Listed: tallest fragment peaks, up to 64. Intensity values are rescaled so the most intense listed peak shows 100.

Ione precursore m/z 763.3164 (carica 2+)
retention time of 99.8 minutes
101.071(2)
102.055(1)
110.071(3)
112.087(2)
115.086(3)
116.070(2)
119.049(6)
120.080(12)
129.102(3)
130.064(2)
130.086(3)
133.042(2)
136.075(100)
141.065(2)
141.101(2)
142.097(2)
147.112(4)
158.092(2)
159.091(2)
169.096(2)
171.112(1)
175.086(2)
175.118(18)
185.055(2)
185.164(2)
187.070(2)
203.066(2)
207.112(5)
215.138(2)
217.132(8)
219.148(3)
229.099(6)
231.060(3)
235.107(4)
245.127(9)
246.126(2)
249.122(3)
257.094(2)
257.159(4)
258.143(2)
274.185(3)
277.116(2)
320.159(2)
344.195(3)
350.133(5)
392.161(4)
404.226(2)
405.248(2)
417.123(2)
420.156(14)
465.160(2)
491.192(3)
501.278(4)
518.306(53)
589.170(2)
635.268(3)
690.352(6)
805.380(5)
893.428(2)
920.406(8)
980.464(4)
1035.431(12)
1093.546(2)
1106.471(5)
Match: C[Pyro-carbamidomethyl]IYADDDGDPFVR 0.75; alternatively other 0.25
Measured neutral mass: 1524.618 Da
Fragment matches: 175.12 y1 +R; 274.19 y2 +V; 518.31 y4 +PF; 690.35 y6 +GD; 805.38 y7 +D; 920.41 y8 +D; 1035.43 y9 +D; 1106.47 y10 +A; 635.27 y11²⁺ +Y; 257.09 b2 +C[Pyro-carbamidomethyl]I; 420.16 b3 +Y; 491.19 b4 +A; 158.09 y1-NH3; 257.16 y2-NH3; 404.23 y3-NH3; 501.28 y4-NH3; 229.10 a2; 392.16 a3; 187.07 internal-AD; 203.07 internal-DD-CO; 207.11 internal-YA-CO; 217.13 internal-PF-CO; 231.06 internal-DD; 235.11 internal-YA; 245.13 internal-PF; 344.20 internal-PFV; 350.13 internal-YAD; 417.12 internal-ADDD; 465.16 internal-YADD; 112.09 imm(R-NH3); 120.08 imm(F); 136.08 imm(Y)

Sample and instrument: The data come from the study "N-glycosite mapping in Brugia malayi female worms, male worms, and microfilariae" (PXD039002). The specimen is from Brugia malayi. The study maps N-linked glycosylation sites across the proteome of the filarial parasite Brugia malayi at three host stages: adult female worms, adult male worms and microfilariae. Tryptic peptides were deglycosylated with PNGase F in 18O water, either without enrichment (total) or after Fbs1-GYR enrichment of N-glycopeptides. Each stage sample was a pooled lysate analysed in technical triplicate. Sample conditions: material: microfilariae; time: microfilariae; treatment: PNGase F deglycosylation in 18O water; extract: total tryptic peptides (no enrichment). Proteolysis: trypsin. Instrument: Q Exactive (fragmentation by HCD).